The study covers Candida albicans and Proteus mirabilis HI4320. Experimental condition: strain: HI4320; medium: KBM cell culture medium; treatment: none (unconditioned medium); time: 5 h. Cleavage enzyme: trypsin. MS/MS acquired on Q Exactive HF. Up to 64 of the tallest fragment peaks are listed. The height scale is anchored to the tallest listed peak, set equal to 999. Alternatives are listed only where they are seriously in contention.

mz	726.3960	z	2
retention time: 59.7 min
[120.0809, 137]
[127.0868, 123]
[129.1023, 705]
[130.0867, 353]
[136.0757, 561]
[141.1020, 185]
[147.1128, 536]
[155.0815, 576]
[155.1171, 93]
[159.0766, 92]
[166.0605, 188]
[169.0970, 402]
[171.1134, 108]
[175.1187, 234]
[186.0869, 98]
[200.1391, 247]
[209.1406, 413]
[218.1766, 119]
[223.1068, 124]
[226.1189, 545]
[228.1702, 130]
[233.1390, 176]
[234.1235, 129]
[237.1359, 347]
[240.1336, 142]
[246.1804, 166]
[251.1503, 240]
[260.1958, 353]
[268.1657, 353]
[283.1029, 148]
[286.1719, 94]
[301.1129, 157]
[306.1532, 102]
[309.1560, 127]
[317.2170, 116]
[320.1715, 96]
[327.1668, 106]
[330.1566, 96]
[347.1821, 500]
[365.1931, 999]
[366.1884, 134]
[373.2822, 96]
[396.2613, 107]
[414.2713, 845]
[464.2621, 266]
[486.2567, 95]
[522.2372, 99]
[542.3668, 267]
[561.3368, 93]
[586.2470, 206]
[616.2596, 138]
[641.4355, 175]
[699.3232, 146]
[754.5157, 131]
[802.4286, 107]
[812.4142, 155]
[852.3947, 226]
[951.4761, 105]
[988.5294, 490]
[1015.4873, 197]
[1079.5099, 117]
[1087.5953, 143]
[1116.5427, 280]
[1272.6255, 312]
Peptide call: NLHVSVEGNEILK
Reliability: confident
Elemental formula: C63H106N18O21; Error: -0.4 ppm; Bonds covered: 6 of 12; Neutral mass: 1450.777 Da
Fragment matches:
[120.0809, 137] <unknown>
[127.0868, 123] <unknown>
[129.1023, 705] <y(1)-H2O>
[130.0867, 353] <y(1)-NH3>
[136.0757, 561] <unknown>
[141.1020, 185] <unknown>
[147.1128, 536] <y(1)>
[155.0815, 576] <unknown>
[155.1171, 93] <unknown>
[159.0766, 92] <unknown>
[166.0605, 188] <unknown>
[169.0970, 402] <unknown>
[171.1134, 108] <unknown>
[175.1187, 234] <unknown>
[186.0869, 98] <unknown>
[200.1391, 247] <a(2)>
[209.1406, 413] <unknown>
[218.1766, 119] <unknown>
[223.1068, 124] <unknown>
[226.1189, 545] <unknown>
[228.1702, 130] <unknown>
[233.1390, 176] <unknown>
[234.1235, 129] <unknown>
[237.1359, 347] <unknown>
[240.1336, 142] <unknown>
[246.1804, 166] <unknown>
[251.1503, 240] <unknown>
[260.1958, 353] <y(2)>
[268.1657, 353] <unknown>
[283.1029, 148] <int(EGN-H2O)>
[286.1719, 94] <unknown>
[301.1129, 157] <int(EGN)>
[306.1532, 102] <unknown>
[309.1560, 127] <unknown>
[317.2170, 116] <unknown>
[320.1715, 96] <unknown>
[327.1668, 106] <unknown>
[330.1566, 96] <unknown>
[347.1821, 500] <b(3)-H2O>
[365.1931, 999] <b(3)>
[366.1884, 134] <unknown>
[373.2822, 96] <y(3)>
[396.2613, 107] <unknown>
[414.2713, 845] <unknown>
[464.2621, 266] <b(4)>
[486.2567, 95] <y(9)-NH3 2+>
[522.2372, 99] <unknown>
[542.3668, 267] <unknown>
[561.3368, 93] <unknown>
[586.2470, 206] <unknown>
[616.2596, 138] <unknown>
[641.4355, 175] <unknown>
[699.3232, 146] <unknown>
[754.5157, 131] <unknown>
[802.4286, 107] <y(7)>
[812.4142, 155] <unknown>
[852.3947, 226] <unknown>
[951.4761, 105] <unknown>
[988.5294, 490] <y(9)>
[1015.4873, 197] <unknown>
[1079.5099, 117] <b(10)>
[1087.5953, 143] <y(10)>
[1116.5427, 280] <unknown>
[1272.6255, 312] <unknown>